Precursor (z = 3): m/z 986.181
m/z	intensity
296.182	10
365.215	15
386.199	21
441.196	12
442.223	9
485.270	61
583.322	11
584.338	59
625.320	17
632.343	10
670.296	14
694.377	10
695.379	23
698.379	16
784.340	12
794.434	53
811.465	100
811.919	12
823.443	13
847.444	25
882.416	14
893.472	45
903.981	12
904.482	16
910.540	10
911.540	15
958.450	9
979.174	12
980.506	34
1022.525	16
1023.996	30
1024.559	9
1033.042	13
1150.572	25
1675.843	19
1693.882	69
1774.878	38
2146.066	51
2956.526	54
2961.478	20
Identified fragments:
* 365.215 = y3 +AFK
* 694.377 = y6 +DTL
* 893.472 = y8 +AQ
* 1022.525 = y9 +E
* 1150.572 = y10 +Q
* 632.343 = y11++ +L
* 1774.878 = y16
* 1023.996 = y19++ +NGT
* 2146.066 = y20 +V
* 386.199 = b4
* 485.270 = b5 +V
* 584.338 = b6 +V
* 698.379 = b7 +N
* 811.465 = b8 +I
* 910.540 = b9 +V
* 1024.559 = b10 +N
* 1693.882 = b17
* 958.450 = y18-NH3++
* 794.434 = b8-NH3
* 1675.843 = b17-H2O
* 980.506 = prec-NH3+++
* 2956.526 = prec
* 441.196 = internal PVED
* 625.320 = internal PVEDAL
Candidates:
* VNTAVVNIVNGTPVEDALQEAQDTLAFK (high, 99%)
Mods: none | Molecular formula: C129H210N34O45 | Calculated monoisotopic mass: 2955.5189 Da | Intensity explained: 77% | Bond coverage: 14 of 27 | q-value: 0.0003 | Precursor neutral mass: 2955.521 Da

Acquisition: Cleavage enzyme: trypsin.